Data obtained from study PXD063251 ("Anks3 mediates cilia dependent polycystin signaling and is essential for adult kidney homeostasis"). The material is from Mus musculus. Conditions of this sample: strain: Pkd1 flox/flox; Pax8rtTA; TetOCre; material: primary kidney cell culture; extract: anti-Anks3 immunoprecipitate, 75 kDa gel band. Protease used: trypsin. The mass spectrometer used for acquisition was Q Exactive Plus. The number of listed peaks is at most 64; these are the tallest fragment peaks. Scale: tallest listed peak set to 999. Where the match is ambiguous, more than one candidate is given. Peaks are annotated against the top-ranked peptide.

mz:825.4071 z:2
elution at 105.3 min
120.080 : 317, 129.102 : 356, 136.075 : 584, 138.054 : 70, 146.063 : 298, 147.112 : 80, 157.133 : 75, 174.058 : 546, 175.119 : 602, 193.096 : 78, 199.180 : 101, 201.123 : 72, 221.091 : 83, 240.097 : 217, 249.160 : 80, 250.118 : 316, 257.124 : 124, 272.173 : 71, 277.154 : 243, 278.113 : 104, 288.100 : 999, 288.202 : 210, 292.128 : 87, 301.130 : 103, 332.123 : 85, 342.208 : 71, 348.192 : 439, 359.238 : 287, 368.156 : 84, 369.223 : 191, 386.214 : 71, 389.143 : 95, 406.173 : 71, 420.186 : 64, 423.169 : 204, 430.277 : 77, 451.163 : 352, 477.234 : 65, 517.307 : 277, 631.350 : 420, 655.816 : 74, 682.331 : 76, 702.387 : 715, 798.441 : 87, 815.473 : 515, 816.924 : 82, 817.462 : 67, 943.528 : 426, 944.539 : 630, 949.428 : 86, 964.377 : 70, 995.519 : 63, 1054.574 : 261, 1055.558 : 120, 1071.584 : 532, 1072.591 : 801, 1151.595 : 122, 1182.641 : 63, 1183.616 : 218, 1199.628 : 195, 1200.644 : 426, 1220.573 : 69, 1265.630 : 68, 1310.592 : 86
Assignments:
y1 +R 175.12
y2 +I 288.20
y3 +A 359.24
y4 +A 430.28
y5 +S 517.31
y6 +N 631.35
y7 +A 702.39
y8 +L 815.47
y9 +Q 943.53
y10 +Q 1071.58
b1 +[Acetyl]-M 174.06
b2 +N 288.10
b3 +Y 451.16
y3-NH3 342.21
y8-NH3 798.44
a1 146.06
a3 423.17
NY-CO internal 250.12
QQ internal 257.12
NY internal 278.11
YQ internal 292.13
NYQ internal 406.17
YQQ internal 420.19
imm. Y 136.08
ID: [Acetyl]-MNYQQQLANSAAIR
Match confidence: secure
Mass error: +0.3 ppm; Matched intensity: 55%; Bonds covered: 13 of 13; Source protein: Arf-GAP with GTPase, ANK repeat and PH domain-containing protein 1 (Agap1, Q8BXK8); Species: Mus musculus; Precursor neutral mass: 1648.800 Da; Order taken from the database: none